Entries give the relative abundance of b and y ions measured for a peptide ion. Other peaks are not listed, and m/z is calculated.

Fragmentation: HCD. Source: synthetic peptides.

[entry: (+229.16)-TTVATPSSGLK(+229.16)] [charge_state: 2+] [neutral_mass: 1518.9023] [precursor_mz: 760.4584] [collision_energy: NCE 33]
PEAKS
(331.2179) 20 "b1"
(376.2757) 33 "y1"
(409.2527) 3 "y6²⁺"
(432.2656) 26 "b2"
(489.3598) 5 "y2"
(531.3340) 37 "b3"
(546.3813) 11 "y3"
(602.3711) 46 "b4"
(633.4133) 9 "y4"
(703.4188) 64 "b5"
(720.4453) 6 "y5"
(817.4981) 100 "y6"
(887.5035) 3 "b7"
(918.5458) 27 "y7"
(974.5356) 4 "b8"
(989.5829) 33 "y8"
(1031.5570) 6 "b9"
(1088.6512) 9 "y9"
(1144.6411) 8 "b10"
(1189.6990) 12 "y10"
$$$$

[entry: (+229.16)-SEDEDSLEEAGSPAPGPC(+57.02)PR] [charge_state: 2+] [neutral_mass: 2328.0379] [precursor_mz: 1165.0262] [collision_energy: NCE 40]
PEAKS
(175.1190) 20 "y1"
(272.1717) 26 "y2"
(317.2022) 33 "b1"
(446.2448) 25 "b2"
(529.2551) 17 "y4"
(561.2718) 100 "b3"
(586.2766) 8 "y5"
(683.3293) 54 "y6"
(690.3144) 23 "b4"
(754.3665) 7 "y7"
(805.3413) 95 "b5"
(851.4193) 45 "y8"
(892.3734) 46 "b6"
(938.4512) 13 "y9"
(995.4727) 25 "y10"
(1005.4574) 30 "b7"
(1066.5099) 53 "y11"
(1134.5000) 42 "b8"
(1195.5525) 31 "y12"
(1263.5426) 30 "b9"
(1324.5950) 21 "y13"
(1334.5797) 15 "b10"
(1391.6012) 14 "b11"
(1437.6791) 13 "y14"
(1478.6332) 11 "b12"
(1524.7111) 62 "y15"
(1639.7380) 11 "y16"
(1646.7230) 7 "b14"
(1768.7806) 20 "y17"
(1883.8076) 4 "y18"
$$$$

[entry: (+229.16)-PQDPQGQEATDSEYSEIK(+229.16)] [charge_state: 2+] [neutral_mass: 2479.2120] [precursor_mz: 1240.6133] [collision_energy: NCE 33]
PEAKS
(376.2757) 21 "y1"
(455.2816) 8 "b2"
(489.3598) 11 "y2"
(570.3085) 100 "b3"
(618.4024) 4 "y3"
(705.4344) 7 "y4"
(795.4199) 6 "b5"
(852.4413) 2 "b6"
(868.4977) 6 "y5"
(980.4999) 3 "b7"
(1084.5724) 11 "y7"
(1109.5425) 3 "b8"
(1180.5796) 1 "b9"
(1199.5994) 3 "y8"
(1300.6470) 2 "y9"
(1371.6841) 2 "y10"
(1396.6542) 4 "b11"
(1500.7267) 1 "y11"
$$$$

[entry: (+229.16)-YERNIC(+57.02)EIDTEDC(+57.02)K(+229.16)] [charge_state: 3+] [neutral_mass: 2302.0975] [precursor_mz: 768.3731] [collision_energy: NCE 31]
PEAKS
(339.6923) 3 "b3²⁺"
(376.2757) 13 "y1"
(393.2336) 3 "b1"
(396.7137) 5 "b4²⁺"
(453.2558) 3 "b5²⁺"
(522.2761) 4 "b2"
(533.2711) 5 "b6²⁺"
(536.3064) 40 "y2"
(597.7924) 30 "b7²⁺"
(651.3333) 19 "y3"
(654.3344) 16 "b8²⁺"
(678.3773) 1 "b3"
(711.8479) 100 "b9²⁺"
(780.3759) 12 "y4"
(792.4202) 3 "b4"
(826.8930) 13 "b11²⁺"
(881.4236) 49 "y5"
(884.4065) 47 "b12²⁺"
(891.4216) 4 "y12²⁺"
(955.9429) 3 "y13²⁺"
(964.4218) 3 "b13²⁺"
(996.4506) 26 "y6"
(1109.5345) 11 "y7"
(1194.5775) 4 "b7"
(1238.5771) 3 "y8"
(1307.6615) 3 "b8"
(1398.6078) 3 "y9"
(1422.6885) 4 "b9"
(1767.8057) 2 "b12"
$$$$

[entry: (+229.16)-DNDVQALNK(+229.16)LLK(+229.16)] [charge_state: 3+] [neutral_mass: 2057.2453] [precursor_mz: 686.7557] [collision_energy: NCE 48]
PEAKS
(345.1971) 27 "b1"
(376.2757) 33 "y1"
(459.2401) 13 "b2"
(480.3545) 1 "y4²⁺"
(489.3598) 18 "y2"
(537.3760) 2 "y5²⁺"
(574.2670) 100 "b3"
(602.4438) 10 "y3"
(629.4366) 2 "y7²⁺"
(673.3354) 21 "b4"
(728.9116) 2 "b9²⁺"
(801.3940) 29 "b5"
(872.4312) 16 "b6"
(959.7018) 1 "y4"
(985.5152) 5 "b7"
(1073.7446) 1 "y5"
(1099.5581) 3 "b8"
$$$$

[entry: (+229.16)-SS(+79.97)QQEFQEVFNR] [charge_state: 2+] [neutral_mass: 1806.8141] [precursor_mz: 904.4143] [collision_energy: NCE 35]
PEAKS
(175.1190) 100 "y1"
(289.1619) 26 "y2"
(317.2022) 91 "b1"
(436.2303) 49 "y3"
(484.2006) 15 "b2"
(535.2987) 93 "y4"
(612.2592) 3 "b3"
(664.3413) 24 "y5"
(740.3177) 17 "b4"
(792.3999) 21 "y6"
(869.3604) 30 "b5"
(939.4683) 56 "y7"
(1016.4288) 11 "b6"
(1068.5109) 33 "y8"
(1144.4873) 7 "b7"
(1196.5695) 24 "y9"
(1273.5299) 10 "b8"
(1324.6281) 27 "y10"
(1372.5984) 5 "b9"
$$$$

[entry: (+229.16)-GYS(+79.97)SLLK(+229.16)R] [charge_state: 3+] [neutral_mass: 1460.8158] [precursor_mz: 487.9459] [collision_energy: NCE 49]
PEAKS
(175.1190) 100 "y1"
(266.6920) 4 "y2²⁺"
(287.1917) 40 "b1"
(323.2341) 6 "y3²⁺"
(379.7761) 5 "y4²⁺"
(450.2550) 20 "b2"
(532.3768) 2 "y2"
$$$$

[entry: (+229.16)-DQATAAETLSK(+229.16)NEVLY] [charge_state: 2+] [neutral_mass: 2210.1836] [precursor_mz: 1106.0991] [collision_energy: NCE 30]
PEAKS
(345.1971) 25 "b1"
(473.2557) 12 "b2"
(544.2928) 19 "b3"
(645.3405) 12 "b4"
(716.3776) 19 "b5"
(787.4147) 12 "b6"
(787.9431) 19 "b11²⁺"
(844.9646) 19 "b12²⁺"
(909.4859) 69 "b13²⁺"
(916.4573) 12 "b7"
(959.0201) 100 "b14²⁺"
(1015.5621) 100 "b15²⁺"
(1017.5050) 6 "b8"
(1081.6091) 12 "y7"
(1130.5891) 6 "b9"
(1295.7408) 6 "y9"
$$$$

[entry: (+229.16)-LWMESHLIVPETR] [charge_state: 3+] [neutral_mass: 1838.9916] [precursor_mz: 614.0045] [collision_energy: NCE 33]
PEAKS
(175.1190) 14 "y1"
(251.6346) 2 "y4²⁺"
(276.1666) 32 "y2"
(343.2543) 6 "b1"
(405.2092) 1 "y3"
(482.7823) 8 "y8²⁺"
(502.2620) 61 "y4"
(507.2574) 100 "b6²⁺"
(526.2984) 8 "y9²⁺"
(529.3336) 5 "b2"
(563.7995) 61 "b7²⁺"
(601.3304) 47 "y5"
(620.3415) 27 "b8²⁺"
(660.3741) 10 "b3"
(669.8757) 11 "b9²⁺"
(714.4145) 90 "y6"
(749.3796) 2 "y12²⁺"
(782.9234) 3 "b11²⁺"
(789.4167) 25 "b4"
(827.4985) 43 "y7"
(876.4487) 48 "b5"
(1013.5076) 6 "b6"
$$$$

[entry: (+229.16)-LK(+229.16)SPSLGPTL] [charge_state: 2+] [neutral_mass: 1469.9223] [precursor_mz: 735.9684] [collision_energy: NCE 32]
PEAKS
(233.1496) 11 "y2"
(330.2024) 46 "y3"
(343.2543) 11 "b1"
(387.2238) 21 "y4"
(486.3181) 43 "b5²⁺"
(500.3079) 7 "y5"
(542.8602) 81 "b6²⁺"
(571.3709) 100 "b7²⁺"
(619.8973) 14 "b8²⁺"
(670.4211) 94 "b9²⁺"
(684.3926) 9 "y7"
(700.5121) 11 "b2"
(771.4247) 4 "y8"
(787.5442) 13 "b3"
(971.6290) 12 "b5"
(1084.7130) 18 "b6"
(1128.6826) 5 "y9"
(1141.7345) 24 "b7"
$$$$

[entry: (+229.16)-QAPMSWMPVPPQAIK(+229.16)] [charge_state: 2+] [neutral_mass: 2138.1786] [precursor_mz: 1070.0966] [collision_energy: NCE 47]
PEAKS
(358.2288) 100 "b1"
(376.2757) 42 "y1"
(429.2659) 59 "b2"
(489.3598) 14 "y2"
(526.3187) 7 "b3"
(560.3969) 15 "y3"
(657.3591) 16 "b4"
(688.4555) 6 "y4"
(744.3912) 26 "b5"
(785.5082) 15 "y5"
(882.5610) 17 "y6"
(930.4705) 10 "b6"
(1061.5110) 3 "b7"
$$$$

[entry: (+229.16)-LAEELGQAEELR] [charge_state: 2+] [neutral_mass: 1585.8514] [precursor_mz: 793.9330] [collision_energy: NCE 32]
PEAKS
(175.1190) 67 "y1"
(288.2030) 100 "y2"
(343.2543) 85 "b1"
(414.2914) 42 "b2"
(417.2456) 33 "y3"
(543.3340) 45 "b3"
(546.2882) 7 "y4"
(617.3253) 11 "y5"
(672.3766) 74 "b4"
(745.3839) 6 "y6"
(785.4606) 89 "b5"
(802.4053) 38 "y7"
(842.4821) 28 "b6"
(915.4894) 46 "y8"
(970.5406) 42 "b7"
(1041.5778) 24 "b8"
(1044.5320) 38 "y9"
(1170.6204) 34 "b9"
(1173.5746) 33 "y10"
(1244.6117) 90 "y11"
(1299.6630) 55 "b10"
(1412.7471) 21 "b11"
$$$$